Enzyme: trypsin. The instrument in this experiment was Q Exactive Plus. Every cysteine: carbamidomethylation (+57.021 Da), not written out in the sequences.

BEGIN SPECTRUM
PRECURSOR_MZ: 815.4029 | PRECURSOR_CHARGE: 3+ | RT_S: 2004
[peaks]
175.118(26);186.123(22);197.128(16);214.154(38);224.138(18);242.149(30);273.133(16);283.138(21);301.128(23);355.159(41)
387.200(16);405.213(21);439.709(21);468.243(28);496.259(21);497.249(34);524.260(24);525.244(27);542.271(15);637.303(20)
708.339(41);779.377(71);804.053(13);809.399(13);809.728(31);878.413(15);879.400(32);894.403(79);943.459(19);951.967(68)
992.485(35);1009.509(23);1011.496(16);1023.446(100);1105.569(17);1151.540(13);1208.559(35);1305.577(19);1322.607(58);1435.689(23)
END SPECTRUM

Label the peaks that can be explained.
| m/z | ion |
|---|---|
| 175.118 | y1 +R |
| 637.303 | y5 |
| 708.339 | y6 +A |
| 779.377 | y7 +A |
| 894.403 | y8 +D |
| 1023.446 | y9 +E |
| 1151.540 | y10 +K |
| 1208.559 | y11 +G |
| 1322.607 | y12 +N |
| 1435.689 | y13 +I |
| 951.967 | y17^2+ |
| 242.149 | b2 +QL |
| 405.213 | b3 +Y |
| 542.271 | b4 +H |
| 1009.509 | b8 |
| 1305.577 | y12-17 |
| 943.459 | y17-17^2+ |
| 1011.496 | y18-18^2+ |
| 224.138 | b2-18 |
| 387.200 | b3-18 |
| 524.260 | b4-18 |
| 525.244 | b4-17 |
| 878.413 | b7-18 |
| 879.400 | b7-17 |
| 439.709 | b7-18^2+ |
| 992.485 | b8-17 |
| 1105.569 | b9-17 |
| 214.154 | a2 |
| 809.399 | p-18^3+ |
| 809.728 | p-17^3+ |
| 186.123 | GK internal |
| 273.133 | YH-28 internal |
| 301.128 | YH internal |
| 355.159 | PEQ internal |
| 468.243 | PEQI internal |

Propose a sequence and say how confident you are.
QLYHPEQIINGKEDAANNYAR, probability 0.99

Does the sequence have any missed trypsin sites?
The missed-cleavage count is 1, with no cut after K12.

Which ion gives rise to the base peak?
The ion y9 accounts for m/z 1023.446: the last 9 residues (EDAANNYAR), charge 1+.

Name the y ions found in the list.
y1, y5, y6, y7, y8, y9, y10, y11, y12, y13 and y17.